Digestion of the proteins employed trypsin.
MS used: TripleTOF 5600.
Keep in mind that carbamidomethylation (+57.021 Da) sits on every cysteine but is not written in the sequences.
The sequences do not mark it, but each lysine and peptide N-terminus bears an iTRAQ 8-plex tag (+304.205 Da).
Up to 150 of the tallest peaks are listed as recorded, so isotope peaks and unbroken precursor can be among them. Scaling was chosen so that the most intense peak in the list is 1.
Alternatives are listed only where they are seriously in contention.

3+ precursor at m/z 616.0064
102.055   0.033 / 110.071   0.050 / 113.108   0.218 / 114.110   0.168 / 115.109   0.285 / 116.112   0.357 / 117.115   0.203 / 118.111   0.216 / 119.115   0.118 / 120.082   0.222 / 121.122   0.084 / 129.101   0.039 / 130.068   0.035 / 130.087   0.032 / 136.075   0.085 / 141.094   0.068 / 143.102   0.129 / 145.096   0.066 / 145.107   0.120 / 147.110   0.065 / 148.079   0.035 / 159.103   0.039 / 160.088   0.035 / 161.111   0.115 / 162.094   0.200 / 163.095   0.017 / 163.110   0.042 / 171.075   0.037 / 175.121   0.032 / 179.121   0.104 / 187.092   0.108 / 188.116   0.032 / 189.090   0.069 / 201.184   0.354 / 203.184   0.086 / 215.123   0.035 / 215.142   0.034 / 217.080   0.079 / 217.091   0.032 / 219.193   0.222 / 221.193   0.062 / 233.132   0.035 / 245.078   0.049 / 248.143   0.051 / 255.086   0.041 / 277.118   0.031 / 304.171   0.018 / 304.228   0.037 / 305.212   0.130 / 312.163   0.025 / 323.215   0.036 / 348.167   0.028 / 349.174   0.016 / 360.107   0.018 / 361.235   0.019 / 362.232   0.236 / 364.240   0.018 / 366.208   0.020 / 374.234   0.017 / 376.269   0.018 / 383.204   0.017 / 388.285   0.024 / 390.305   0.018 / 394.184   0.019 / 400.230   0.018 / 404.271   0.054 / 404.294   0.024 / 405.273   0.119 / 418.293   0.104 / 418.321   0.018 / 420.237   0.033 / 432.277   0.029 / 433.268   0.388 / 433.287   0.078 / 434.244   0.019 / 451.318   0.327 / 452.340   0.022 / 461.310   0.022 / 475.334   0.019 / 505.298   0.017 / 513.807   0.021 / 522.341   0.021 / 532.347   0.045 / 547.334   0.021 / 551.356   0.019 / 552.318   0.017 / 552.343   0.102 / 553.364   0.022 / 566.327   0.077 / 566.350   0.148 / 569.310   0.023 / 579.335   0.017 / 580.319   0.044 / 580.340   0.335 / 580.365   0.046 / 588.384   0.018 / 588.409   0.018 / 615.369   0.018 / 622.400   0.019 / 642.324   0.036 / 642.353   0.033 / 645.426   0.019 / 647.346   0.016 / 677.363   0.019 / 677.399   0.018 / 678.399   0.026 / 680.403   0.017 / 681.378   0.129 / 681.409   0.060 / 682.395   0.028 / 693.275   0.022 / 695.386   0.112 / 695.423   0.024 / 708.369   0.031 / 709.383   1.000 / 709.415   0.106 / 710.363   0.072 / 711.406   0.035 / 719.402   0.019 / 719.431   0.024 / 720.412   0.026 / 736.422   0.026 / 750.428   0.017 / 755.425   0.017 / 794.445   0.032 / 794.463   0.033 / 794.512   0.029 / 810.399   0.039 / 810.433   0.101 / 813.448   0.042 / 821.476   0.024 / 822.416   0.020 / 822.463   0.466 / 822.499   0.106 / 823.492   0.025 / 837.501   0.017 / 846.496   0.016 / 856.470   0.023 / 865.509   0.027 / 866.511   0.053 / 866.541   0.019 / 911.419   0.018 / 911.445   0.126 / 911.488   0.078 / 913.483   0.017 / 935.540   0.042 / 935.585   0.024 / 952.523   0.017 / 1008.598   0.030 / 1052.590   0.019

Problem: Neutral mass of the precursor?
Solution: 1844.997 Da, which is the difference m/z − 1.00728 multiplied by 3.

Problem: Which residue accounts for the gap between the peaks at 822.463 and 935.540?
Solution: The gap amounts to 113.077; the matching residue is leucine or isoleucine (L/I) at residue mass 113.084.

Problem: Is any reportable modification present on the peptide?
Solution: No, there is none to report.

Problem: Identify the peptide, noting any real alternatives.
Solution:
#1 GAFELITDEDK	confident

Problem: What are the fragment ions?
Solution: y1 = 451.318, y2 = 566.350, y3 = 695.386, y4 = 810.399, y5 = 911.445, y7++ = 569.310, b1 = 362.232, b2 = 433.268, b3 = 580.340, b4 = 709.383, b5 = 822.463, b6 = 935.540, y3-H2O = 677.363, a2 = 405.273, a3 = 552.343, a5 = 794.463, int TD = 217.080, int FE = 277.118, imm. E = 102.055, cleaved tag = 305.212, tag reporter = 113.108, tag reporter = 114.110, tag reporter = 115.109, tag reporter = 116.112, tag reporter = 117.115, tag reporter = 118.111, tag reporter = 119.115, tag reporter = 121.122

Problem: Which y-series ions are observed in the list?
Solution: y1, y2, y3, y4, y5 and y7.

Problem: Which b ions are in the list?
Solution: b1, b2, b3, b4, b5 and b6.